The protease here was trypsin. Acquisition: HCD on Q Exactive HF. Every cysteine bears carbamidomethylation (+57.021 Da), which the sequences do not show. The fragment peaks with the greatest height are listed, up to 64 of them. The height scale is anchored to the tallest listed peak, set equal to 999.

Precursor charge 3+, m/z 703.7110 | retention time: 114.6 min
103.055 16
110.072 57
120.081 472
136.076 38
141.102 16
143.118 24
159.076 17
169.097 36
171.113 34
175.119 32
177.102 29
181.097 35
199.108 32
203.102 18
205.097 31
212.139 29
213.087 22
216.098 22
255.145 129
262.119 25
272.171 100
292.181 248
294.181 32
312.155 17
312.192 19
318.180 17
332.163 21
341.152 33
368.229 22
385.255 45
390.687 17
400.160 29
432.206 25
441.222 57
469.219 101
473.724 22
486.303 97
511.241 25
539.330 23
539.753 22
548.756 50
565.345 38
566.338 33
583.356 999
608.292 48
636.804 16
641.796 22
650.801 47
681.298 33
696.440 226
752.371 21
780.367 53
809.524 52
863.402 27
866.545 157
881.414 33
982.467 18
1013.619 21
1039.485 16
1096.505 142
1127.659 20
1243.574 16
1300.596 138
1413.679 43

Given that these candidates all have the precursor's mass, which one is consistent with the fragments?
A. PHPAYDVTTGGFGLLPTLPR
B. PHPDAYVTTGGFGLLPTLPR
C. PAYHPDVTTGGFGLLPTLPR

Option C. Count the b and y ions that match: 24 for A, 24 for B and 27 for C.

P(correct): 99%
Interpreted peaks: y5 = 583.356; immonium F = 120.081; y5++ = 292.181; y6 = 696.440; y8 = 866.545; b11 = 1096.505; b13 = 1300.596; y2-NH3 = 255.145; b4 = 469.219; y2 = 272.171; y4 = 486.303; immonium H = 110.072; a4 = 441.222; b7 = 780.367; y7 = 809.524; b11++ = 548.756; b13++ = 650.801; y3 = 385.255; b14 = 1413.679; immonium Y = 136.076; y5-H2O = 565.345; b2 = 169.097; internal PT-H2O = 181.097; internal GL = 171.113; b8 = 881.414; b6 = 681.298; b6++ = 341.152; internal PT = 199.108; internal LPT-H2O = 294.181; y1 = 175.119; internal GF = 205.097; internal GF-CO = 177.102; b8-H2O = 863.402; internal GGF = 262.119; b10-H2O++ = 511.241; b8-H2O++ = 432.206; internal GL-CO = 143.118; b11-H2O++ = 539.753; y3-NH3 = 368.229; internal TGG = 216.098; b13-H2O++ = 641.796; internal PD = 213.087; y9 = 1013.619; b3 = 332.163; a7 = 752.371; y11 = 1127.659; internal LPT = 312.192; b9 = 982.467; internal TT = 203.102; b7++ = 390.687; internal FGL = 318.180; internal TG = 159.076; internal PDV = 312.155; b12 = 1243.574; a2 = 141.102; b10 = 1039.485